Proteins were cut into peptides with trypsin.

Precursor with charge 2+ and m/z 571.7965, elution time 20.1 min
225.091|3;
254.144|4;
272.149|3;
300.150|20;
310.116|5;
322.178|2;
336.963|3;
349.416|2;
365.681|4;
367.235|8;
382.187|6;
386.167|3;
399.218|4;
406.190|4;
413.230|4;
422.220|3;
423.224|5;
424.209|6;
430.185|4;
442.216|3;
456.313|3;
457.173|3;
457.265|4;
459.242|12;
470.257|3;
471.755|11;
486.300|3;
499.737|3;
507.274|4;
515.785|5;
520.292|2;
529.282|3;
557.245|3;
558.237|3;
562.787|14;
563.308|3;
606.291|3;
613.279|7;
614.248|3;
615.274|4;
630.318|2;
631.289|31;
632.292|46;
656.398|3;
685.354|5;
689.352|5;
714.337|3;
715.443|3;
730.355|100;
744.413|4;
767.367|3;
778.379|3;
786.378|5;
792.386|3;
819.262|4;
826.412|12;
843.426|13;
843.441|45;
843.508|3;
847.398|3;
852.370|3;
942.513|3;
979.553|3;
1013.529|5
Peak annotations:
730.355 y6
843.441 y7
631.289 y5
300.150 b3
562.787 p-H2O^2+
826.412 y7-NH3
459.242 y3
471.755 y8^2+
613.279 y5-H2O
1013.529 y9
365.681 y6^2+
413.230 b4
507.274 y9^2+
942.513 y8
422.220 y7^2+
557.245 y4-NH3
442.216 y3-NH3
322.178 y2
Top candidate: EAVIVGDHFR
Posterior probability: 99%
Also possible: n/a
PTMs: none | Formula: C51H79N15O15 | Matched intensity: 56% | Precursor neutral mass: 1141.578 Da